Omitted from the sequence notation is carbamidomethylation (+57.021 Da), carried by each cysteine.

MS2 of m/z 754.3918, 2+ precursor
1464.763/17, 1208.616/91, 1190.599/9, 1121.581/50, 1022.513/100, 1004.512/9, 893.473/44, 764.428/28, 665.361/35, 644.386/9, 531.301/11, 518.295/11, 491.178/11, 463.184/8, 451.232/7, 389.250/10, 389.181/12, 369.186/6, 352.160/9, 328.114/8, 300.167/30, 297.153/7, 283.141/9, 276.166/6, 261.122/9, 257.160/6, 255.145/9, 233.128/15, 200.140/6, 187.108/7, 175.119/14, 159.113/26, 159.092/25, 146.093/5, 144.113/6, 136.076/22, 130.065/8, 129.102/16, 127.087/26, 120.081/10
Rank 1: AGK(+43.01)SVEEVFELTR [0.85]
Modified residues: carbamylation on K3
Chemical formula: C65H106N18O23
Share of listed intensity explained: 66%
Backbone bonds with an ion: 10 of 12
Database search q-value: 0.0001
Taxon: Pseudomonas aeruginosa
Residues the ladder does not order: A1-K3
Annotated peaks: 175.119 y1 | 276.166 y2 | 389.250 y3 | 518.295 y4 | 665.361 y5 | 764.428 y6 | 893.473 y7 | 1022.513 y8 | 1121.581 y9 | 1208.616 y10 | 300.167 b3 | 1004.512 y8-H2O | 1190.599 y10-H2O | 283.141 b3-NH3 | 369.186 b4-H2O | 159.113 int SV-CO | 187.108 int SV | 120.081 F immonium

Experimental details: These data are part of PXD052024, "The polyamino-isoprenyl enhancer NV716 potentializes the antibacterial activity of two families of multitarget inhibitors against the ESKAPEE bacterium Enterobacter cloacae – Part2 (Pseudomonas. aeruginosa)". Sample origin: Pseudomonas aeruginosa BWHPSA046. Recorded for this sample: strain: PAO1; material: total cell lysate; extract: streptavidin enrichment of desthiobiotin-clicked proteins. Digested with trypsin. Mass spectrometer: Q Exactive Plus. Processing: isotope clusters collapsed and converted to charge 1; other peaks left as measured.